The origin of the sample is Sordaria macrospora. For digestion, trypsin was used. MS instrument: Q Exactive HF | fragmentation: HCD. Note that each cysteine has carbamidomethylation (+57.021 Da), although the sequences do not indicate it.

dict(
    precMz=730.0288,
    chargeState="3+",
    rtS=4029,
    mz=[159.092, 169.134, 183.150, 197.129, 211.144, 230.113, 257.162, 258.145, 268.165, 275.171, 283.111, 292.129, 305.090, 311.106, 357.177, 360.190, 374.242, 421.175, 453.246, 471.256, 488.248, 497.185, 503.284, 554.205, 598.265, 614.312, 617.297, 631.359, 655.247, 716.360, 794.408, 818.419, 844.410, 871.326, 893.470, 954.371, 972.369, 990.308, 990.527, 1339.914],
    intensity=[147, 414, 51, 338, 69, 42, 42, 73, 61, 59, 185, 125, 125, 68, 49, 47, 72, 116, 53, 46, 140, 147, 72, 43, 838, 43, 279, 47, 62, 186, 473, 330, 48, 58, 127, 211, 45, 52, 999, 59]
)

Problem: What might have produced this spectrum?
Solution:
- M[Oxidation]YWGTSETLLPVYQEVQK: 99%

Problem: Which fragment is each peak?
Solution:
y2	275.171
y3	374.242
y4	503.284
y6	794.408
y7	893.470
y8	990.527
b2	311.106
b3	497.185
b4	554.205
b5	655.247
b7	871.326
b8	972.369
y2-H2O	257.162
y2-NH3	258.145
y5-NH3	614.312
b8-H2O	954.371
a2	283.111
int(PV-CO)	169.134
int(LP-CO)	183.150
int(PV)	197.129
int(LP)	211.144
int(YQ)	292.129
int(QEV)	357.177
int(PVY)	360.190
int(PVYQ)	488.248
int(PVYQEV)	716.360
imm W	159.092

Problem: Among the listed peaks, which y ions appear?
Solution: y2, y3, y4, y6, y7 and y8.

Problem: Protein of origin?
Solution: ATP citrate synthase (acl1, A0A8S8ZNB4), residues 101 to 118.

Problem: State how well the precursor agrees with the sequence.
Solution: With a calculated m/z of 730.0259, the error comes to +4.0 ppm.